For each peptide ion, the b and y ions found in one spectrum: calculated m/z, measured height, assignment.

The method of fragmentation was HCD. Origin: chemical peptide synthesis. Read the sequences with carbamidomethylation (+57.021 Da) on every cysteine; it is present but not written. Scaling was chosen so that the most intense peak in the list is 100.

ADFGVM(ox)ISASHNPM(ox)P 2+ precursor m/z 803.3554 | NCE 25
116.071 17 y1
187.071 4 b2
263.106 13 y2
334.140 4 b3
360.159 89 y3
391.161 43 b4
474.202 15 y4
490.230 68 b5
558.744 7 y10^2
608.278 8 y11^2
611.261 16 y5
623.780 26 b12^2
636.789 8 y12^2
637.265 53 b6
672.306 32 b13^2
698.293 36 y6
710.323 42 y13^2
745.824 98 b14^2
750.349 42 b7
769.330 31 y7
837.381 12 b8
856.362 100 y8
908.418 7 b9
969.446 52 y9
995.450 6 b10
1116.481 78 y10
1132.509 6 b11
1215.550 6 y11
1246.552 51 b12
1272.571 9 y12
1343.605 4 b13
1490.640 5 b14

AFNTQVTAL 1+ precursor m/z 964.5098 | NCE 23
219.113 2 b2
304.187 1 y3
333.156 7 b3
403.255 2 y4
434.203 13 b4
531.314 11 y5
562.262 45 b5
632.361 4 y6
661.330 100 b6
746.404 4 y7
762.378 41 b7
833.415 60 b8

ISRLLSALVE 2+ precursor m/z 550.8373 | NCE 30
148.060 30 y1
201.123 1 b2
247.129 34 y2
371.235 11 b7^2
427.777 5 b8^2
470.309 2 b4
583.393 5 b5
670.425 3 b6
741.462 43 b7
854.546 100 b8
953.614 22 b9

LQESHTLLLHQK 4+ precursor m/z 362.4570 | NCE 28
147.113 13 y1
206.619 24 y3^2
242.150 14 b2
263.161 14 y4^2
275.171 40 y2
298.145 4 b5^2
319.703 11 y5^2
330.535 10 y8^3
348.669 4 b6^2
359.545 12 y9^3
376.245 6 y6^2
402.559 3 y10^3
412.230 100 y3
426.769 12 y7^2
434.238 12 b11^3
445.246 21 y11^3
495.298 11 y8^2
525.314 79 y4
538.814 8 y9^2
603.336 7 y10^2
638.398 57 y5
696.331 3 b6
751.482 15 y6
809.415 4 b7
852.530 9 y7
922.499 3 b8

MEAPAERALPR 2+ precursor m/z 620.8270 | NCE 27
175.119 6 y1
261.090 9 b2
272.172 5 y2
306.701 7 y5^2
332.127 5 b3
371.222 1 y6^2
455.267 7 y8^2
456.293 3 y4
490.785 100 y9^2
500.217 8 b5
629.260 1 b6
785.361 2 b7
969.482 6 b9
1066.535 2 b10

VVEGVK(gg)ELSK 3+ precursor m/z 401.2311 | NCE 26
147.113 42 y1
199.144 100 b2
234.145 92 y2
328.187 6 b3
347.229 44 y3
359.708 21 y5^2
385.208 22 b4
409.243 34 y6^2
437.753 47 y7^2
476.271 79 y4
484.277 20 b5
502.275 44 y8^2
551.809 57 y9^2
718.409 70 y5
817.478 25 y6
874.499 76 y7
1003.542 17 y8

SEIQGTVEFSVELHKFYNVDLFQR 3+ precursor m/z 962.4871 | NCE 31
175.119 15 y1
217.082 100 b2
303.178 4 y2
330.166 27 b3
450.246 6 y3
458.225 4 b4
515.246 7 b5
563.330 36 y4
665.351 4 y10^2
678.357 12 y5
733.881 9 y11^2
777.425 5 y6
790.423 5 y12^2
854.944 7 y13^2
891.468 16 y7
904.478 6 y14^2
947.994 14 y15^2
1021.528 24 y16^2
1054.532 21 y8
1086.050 32 y17^2
1135.584 26 y18^2
1177.573 4 b11
1186.108 12 y19^2
1201.600 45 y9
1214.618 66 y20^2
1278.648 11 y21^2
1329.695 32 y10
1335.190 5 y22^2
1466.754 21 y11
1579.838 8 y12
1708.881 6 y13
1894.981 2 y15

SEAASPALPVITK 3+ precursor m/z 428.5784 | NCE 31
147.113 12 y1
217.082 42 b2
248.160 12 y2
279.186 74 y5^2
288.119 39 b3
359.156 24 b4
361.245 11 y3
419.773 11 y8^2
446.188 33 b5
460.313 11 y4
543.241 17 b6
557.366 100 y5
614.278 42 b7
670.450 14 y6
741.487 6 y7
838.540 3 y8

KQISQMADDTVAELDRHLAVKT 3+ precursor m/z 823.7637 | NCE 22
120.066 13 y1
248.160 13 y2
412.759 7 y7^2
784.426 100 y14^2
942.978 13 y17^2
1007.007 7 y18^2
1050.523 33 y19^2
1062.031 13 b19^2
1107.065 33 y20^2
1111.565 40 b20^2
1171.094 27 y21^2

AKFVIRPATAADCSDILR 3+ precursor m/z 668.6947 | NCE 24
175.119 2 y1
200.139 21 b2
347.208 5 b3
382.192 1 y6^2
401.287 3 y3
439.705 1 y7^2
446.276 3 b4
475.224 1 y8^2
492.803 1 b9^2
516.314 2 y4
528.322 3 b10^2
563.840 3 b11^2
603.346 2 y5
621.354 3 b12^2
701.369 2 b13^2
723.362 5 y13^2
763.377 4 y6
779.904 15 y14^2
802.398 2 b15^2
829.438 26 y15^2
878.404 6 y7
902.972 100 y16^2
949.441 3 y8

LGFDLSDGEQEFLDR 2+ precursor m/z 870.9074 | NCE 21
175.119 16 y1
290.146 13 y2
318.181 5 b3
403.230 14 y3
433.208 39 b4
546.292 34 b5
550.298 13 y4
633.324 21 b6
679.341 11 y5
712.320 5 y12^2
748.351 15 b7
785.855 13 y13^2
805.373 6 b8
807.400 9 y6
814.365 11 y14^2
936.442 9 y7
993.464 32 y8
1062.474 8 b10
1108.491 78 y9
1191.516 12 b11
1195.523 100 y10
1308.607 20 y11
1338.585 9 b12
1423.634 15 y12
1451.669 7 b13
1566.696 8 b14

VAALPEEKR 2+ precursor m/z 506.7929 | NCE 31
171.113 22 b2
175.119 9 y1
242.150 57 b3
303.214 6 y2
329.680 25 y5^2
355.234 5 b4
386.222 9 y6^2
421.740 13 y7^2
432.257 3 y3
457.259 15 y8^2
561.299 2 y4
658.352 100 y5
771.436 9 y6
842.473 26 y7
913.510 7 y8

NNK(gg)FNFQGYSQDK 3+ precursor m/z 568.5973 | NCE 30
147.113 7 y1
229.093 7 b2
262.140 7 y2
320.650 2 y5^2
390.198 6 y3
440.209 4 b6^2
471.231 11 b3
477.230 30 y4
486.725 2 y8^2
618.299 6 b4
640.294 14 y5
697.315 100 y6
732.342 8 b5
738.349 5 y11^2
825.374 15 y7
879.411 3 b6
972.442 5 y8
1086.485 4 y9
1233.553 2 y10

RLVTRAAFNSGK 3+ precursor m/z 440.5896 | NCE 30
147.113 48 y1
204.134 23 y2
270.192 2 b2
291.166 12 y3
313.708 9 b5^2
369.261 5 b3
384.746 9 b7^2
458.280 32 b8^2
470.309 2 b4
476.254 2 y9^2
515.301 62 b9^2
525.788 6 y10^2
552.278 7 y5
558.817 38 b10^2
582.330 12 y11^2
587.328 100 b11^2
623.315 4 y6
694.352 6 y7